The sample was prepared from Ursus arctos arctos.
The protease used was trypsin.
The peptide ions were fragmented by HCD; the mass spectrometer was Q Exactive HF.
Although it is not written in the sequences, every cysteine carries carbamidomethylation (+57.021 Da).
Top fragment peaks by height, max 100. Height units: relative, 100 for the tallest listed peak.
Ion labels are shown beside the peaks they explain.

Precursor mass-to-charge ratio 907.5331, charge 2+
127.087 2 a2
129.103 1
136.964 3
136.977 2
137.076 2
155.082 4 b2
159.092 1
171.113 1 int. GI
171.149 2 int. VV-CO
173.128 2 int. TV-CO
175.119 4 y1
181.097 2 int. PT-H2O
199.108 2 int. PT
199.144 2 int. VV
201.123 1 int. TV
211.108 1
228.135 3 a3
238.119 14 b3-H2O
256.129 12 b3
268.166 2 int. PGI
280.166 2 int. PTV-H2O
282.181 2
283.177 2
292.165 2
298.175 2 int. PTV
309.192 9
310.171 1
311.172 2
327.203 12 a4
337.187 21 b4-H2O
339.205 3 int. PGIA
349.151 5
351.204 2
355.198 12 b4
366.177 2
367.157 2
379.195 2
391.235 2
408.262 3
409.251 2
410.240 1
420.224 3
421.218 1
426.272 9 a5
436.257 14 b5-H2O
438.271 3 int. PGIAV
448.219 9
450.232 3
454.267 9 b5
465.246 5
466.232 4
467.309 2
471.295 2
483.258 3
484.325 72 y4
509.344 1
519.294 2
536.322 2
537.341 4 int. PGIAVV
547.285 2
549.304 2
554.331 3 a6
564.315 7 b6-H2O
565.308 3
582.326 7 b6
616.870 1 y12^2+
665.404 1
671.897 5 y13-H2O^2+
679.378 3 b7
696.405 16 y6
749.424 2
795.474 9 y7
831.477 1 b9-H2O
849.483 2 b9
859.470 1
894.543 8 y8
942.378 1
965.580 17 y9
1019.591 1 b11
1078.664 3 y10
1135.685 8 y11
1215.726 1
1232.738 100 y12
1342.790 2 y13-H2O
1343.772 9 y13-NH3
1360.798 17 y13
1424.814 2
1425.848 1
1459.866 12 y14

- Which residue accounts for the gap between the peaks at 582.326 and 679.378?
  The distance between the peaks is 97.052, which fits the residue mass of proline (P), 97.053.

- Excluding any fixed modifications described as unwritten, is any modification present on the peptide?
  The answer is no.

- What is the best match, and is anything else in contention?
  GPTVVQPGIAVVPDPVLR 0.99

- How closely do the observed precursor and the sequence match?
  From the calculated m/z, 907.5304, an error of +3.0 ppm follows.